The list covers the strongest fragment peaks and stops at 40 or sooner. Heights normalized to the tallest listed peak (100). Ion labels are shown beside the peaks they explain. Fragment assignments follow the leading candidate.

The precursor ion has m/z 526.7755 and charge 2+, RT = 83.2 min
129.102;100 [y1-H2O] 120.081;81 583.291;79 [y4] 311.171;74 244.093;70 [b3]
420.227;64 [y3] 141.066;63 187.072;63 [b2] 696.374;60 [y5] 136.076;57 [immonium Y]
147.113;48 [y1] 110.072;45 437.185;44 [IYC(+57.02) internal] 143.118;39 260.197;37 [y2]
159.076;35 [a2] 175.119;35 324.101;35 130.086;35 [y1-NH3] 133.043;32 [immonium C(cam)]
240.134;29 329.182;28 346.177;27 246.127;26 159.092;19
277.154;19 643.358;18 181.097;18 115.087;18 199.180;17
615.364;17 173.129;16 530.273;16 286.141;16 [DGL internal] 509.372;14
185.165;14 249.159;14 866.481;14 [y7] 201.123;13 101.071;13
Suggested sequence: ADGLIYC(+57.02)LK
Posterior probability: 99%
PTMs: carbamidomethylation on C7
Mass error: -0.7 ppm
Protein: Tyrosine-protein kinase ZAP-70 (ZAP70, P43403)

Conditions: Origin (species): Homo sapiens. Sample details: material: peripheral blood mononuclear cells; treatment: untreated control; extract: cytoplasmic proteins; method: LC-MS/MS, Q Exactive. Digestion enzyme: trypsin. Fragmentation mode: HCD.